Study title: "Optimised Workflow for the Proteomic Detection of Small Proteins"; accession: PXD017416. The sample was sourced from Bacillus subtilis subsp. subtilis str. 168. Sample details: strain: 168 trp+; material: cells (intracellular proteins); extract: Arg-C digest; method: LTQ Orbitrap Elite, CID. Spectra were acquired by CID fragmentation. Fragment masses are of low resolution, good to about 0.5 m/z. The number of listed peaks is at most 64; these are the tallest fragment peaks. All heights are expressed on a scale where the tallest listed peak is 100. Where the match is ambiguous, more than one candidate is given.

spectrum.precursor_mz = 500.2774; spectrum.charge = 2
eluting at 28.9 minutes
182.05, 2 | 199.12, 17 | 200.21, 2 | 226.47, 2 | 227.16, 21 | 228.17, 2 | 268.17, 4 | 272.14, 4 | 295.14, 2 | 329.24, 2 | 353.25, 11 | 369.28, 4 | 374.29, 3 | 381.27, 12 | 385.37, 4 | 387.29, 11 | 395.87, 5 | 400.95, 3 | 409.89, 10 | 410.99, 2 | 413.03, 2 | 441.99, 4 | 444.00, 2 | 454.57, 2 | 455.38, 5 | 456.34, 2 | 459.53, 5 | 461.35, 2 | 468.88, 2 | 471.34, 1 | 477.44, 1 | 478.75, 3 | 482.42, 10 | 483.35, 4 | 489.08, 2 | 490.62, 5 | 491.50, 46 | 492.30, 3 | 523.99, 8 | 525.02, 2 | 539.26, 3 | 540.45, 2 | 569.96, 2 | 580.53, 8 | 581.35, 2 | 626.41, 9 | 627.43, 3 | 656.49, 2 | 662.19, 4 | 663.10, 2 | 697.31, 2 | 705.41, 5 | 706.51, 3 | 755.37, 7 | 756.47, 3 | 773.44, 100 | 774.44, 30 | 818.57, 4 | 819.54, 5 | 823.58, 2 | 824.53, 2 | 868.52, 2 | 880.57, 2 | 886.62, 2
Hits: {"IIFSKYAGT": 0.99}
Mods: none | Formula: C48H74N10O13 | Share of listed intensity explained: 59% | Cleavages seen: 5 of 8 | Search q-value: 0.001 | Neutral mass: 998.540 Da | Peptide ends: one end was not made by the enzyme | Order not shown by the fragments: K5-A7
Peak assignments:
539.26 → y5
626.41 → y6 +S
773.44 → y7 +F
387.29 → y7^2+
227.16 → b2 +II
374.29 → b3 +F
823.58 → b7
880.57 → b8 +G
755.37 → y7-H2O
868.52 → y8-H2O
199.12 → a2
491.50 → prec-H2O^2+
627.43 → y6 isotope
774.44 → y7 isotope
824.53 → b7 isotope